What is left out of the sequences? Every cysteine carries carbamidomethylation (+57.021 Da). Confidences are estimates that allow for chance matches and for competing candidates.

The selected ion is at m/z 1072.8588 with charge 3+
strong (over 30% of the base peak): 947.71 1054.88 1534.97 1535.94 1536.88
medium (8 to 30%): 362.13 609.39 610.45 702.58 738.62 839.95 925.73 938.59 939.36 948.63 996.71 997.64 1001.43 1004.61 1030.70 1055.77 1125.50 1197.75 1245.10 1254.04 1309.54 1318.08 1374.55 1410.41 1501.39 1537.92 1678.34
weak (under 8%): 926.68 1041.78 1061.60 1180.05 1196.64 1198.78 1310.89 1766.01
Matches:
1. AQQAAIKEEASANNLSDTSQEAQEVQEAKK (0.90)
Modified residues: none
Chemical formula: C131H218N40O54
Theoretical neutral mass: 3215.5542 Da
Share of listed intensity explained: 32%
Bond coverage: 6 of 29
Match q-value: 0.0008
Protein: Uncharacterized protein (NWMN_1631, A0A0H3KH29)
Taxon: Staphylococcus aureus
Matched peaks:
| m/z | ion |
|---|---|
| 1535.94 | b29++ |
| 1318.08 | y24++ |
| 1374.55 | y12 or y25++ |
| 738.62 | y13++ |
| 1030.70 | y9 |
| 1254.04 | y23++ |
| 1001.43 | y18-NH3++ or y18-H2O++ |
| 702.58 | y6 |
| 1180.05 | y22-H2O++ |

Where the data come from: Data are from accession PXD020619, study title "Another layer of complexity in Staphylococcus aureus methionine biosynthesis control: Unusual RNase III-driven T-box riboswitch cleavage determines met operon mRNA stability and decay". The sample was prepared from Staphylococcus aureus subsp. aureus str. Newman. The sample: strain: Newman; material: cells; medium: chemically defined medium without methionine; treatment: methionine addition after methionine deprivation; dose: 10 mM methionine. Protein digestion was performed with trypsin. Fragment masses are of low resolution, good to about 0.5 m/z.